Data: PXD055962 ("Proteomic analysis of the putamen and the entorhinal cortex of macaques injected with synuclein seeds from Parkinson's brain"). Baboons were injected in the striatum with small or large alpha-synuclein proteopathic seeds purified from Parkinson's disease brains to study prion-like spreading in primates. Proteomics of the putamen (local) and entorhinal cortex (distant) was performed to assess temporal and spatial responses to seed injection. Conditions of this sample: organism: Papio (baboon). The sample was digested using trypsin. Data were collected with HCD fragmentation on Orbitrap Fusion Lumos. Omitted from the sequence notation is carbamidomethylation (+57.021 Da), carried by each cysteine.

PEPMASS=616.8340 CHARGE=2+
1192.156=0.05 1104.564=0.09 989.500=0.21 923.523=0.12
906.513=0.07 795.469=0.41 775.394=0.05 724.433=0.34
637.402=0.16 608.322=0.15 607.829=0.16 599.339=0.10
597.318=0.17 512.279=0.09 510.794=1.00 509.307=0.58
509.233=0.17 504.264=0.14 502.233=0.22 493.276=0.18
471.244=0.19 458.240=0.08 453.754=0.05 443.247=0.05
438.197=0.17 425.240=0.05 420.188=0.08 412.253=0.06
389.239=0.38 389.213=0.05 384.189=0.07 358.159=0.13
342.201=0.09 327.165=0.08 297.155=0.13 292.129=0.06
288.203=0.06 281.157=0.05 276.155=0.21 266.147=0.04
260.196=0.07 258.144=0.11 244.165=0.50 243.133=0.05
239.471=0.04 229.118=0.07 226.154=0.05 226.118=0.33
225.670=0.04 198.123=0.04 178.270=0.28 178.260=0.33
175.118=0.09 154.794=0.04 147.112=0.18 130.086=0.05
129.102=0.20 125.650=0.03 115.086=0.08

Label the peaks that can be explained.
129.102  y1-18
130.086  y1-17
147.112  y1
198.123  PQ-28 internal
226.118  PQ internal
226.154  y2-18
244.165  y2
266.147  PPA internal
292.129  b3-18
297.155  PQA internal
327.165  TPQ internal
384.189  PQAS internal
412.253  y4
420.188  b4-18
438.197  b4
453.754  y9-17(2+)
509.233  b5
509.307  y5
510.794  y10(2+)
512.279  PQASK internal
607.829  precursor-18(2+)
608.322  precursor-17(2+)
637.402  y6
724.433  y7
795.469  y8
923.523  y9
989.500  b10

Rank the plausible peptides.
(pyro)-QTPQASKPPAPK
Assignment confidence: 99%